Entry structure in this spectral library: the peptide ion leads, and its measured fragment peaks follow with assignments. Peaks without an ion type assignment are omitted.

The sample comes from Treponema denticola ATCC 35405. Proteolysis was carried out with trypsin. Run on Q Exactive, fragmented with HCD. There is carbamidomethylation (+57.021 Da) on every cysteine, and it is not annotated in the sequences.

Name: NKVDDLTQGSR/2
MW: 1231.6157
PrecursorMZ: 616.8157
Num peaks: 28
158.093 8 y(1)-NH3
175.119 30 y(1)
225.135 10 b(2)-H2O
226.119 51 b(2)-NH3
243.145 33 b(2)
302.145 5 y(3)-NH3
319.173 10 y(3)
324.203 9 b(3)-H2O
325.187 15 b(3)-NH3
330.129 5 int. VDD
342.214 25 b(3)
430.205 8 y(4)-NH3
440.216 4 b(4)-NH3
447.230 9 y(4)
531.251 4 y(5)-NH3
548.280 18 y(5)
559.796 5 y(10)^2
608.302 5 precursor-NH3^2
643.352 4 y(6)-H2O
661.363 59 y(6)
758.384 4 y(7)-H2O
759.364 4 y(7)-NH3
776.390 47 y(7)
873.407 5 y(8)-H2O
874.393 6 y(8)-NH3
891.416 100 y(8)
972.478 5 y(9)-H2O
990.486 82 y(9)
Assignment confidence: confident

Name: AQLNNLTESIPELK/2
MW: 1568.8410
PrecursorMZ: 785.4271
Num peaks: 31
129.102 31 y(1)-H2O
130.086 10 y(1)-NH3
147.113 18 y(1)
183.077 26 b(2)-NH3
183.113 4 int. SI-H2O
197.129 6 int. LT-H2O
199.108 7 int. PE-CO
200.103 63 b(2)
200.140 6 int. LN-CO
201.124 5 int. SI
215.139 6 int. LT
227.103 31 int. PE
228.135 11 int. LN
229.093 8 int. NN
231.097 3 int. TE
242.187 6 y(2)-H2O
260.197 35 y(2)
300.120 6 int. TES-H2O
313.188 7 b(3)
318.129 4 int. TES
340.187 21 int. IPE
342.177 15 int. LNN
371.230 6 y(3)-H2O
389.240 4 y(3)
468.284 4 y(4)-H2O
486.293 100 y(4)
524.244 6 b(5)-NH3
599.378 6 y(5)
686.413 6 y(6)
815.453 6 y(7)
916.500 15 y(8)
Assignment confidence: confident

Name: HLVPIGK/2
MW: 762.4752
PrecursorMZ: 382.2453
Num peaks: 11
129.102 100 y(1)-H2O
130.086 47 y(1)-NH3
147.113 45 y(1)
186.124 18 y(2)-H2O
187.108 9 y(2)-NH3
204.135 20 y(2)
223.156 22 a(2)
251.151 31 b(2)
317.220 4 y(3)
350.219 20 b(3)
414.272 10 y(4)
Assignment confidence: confident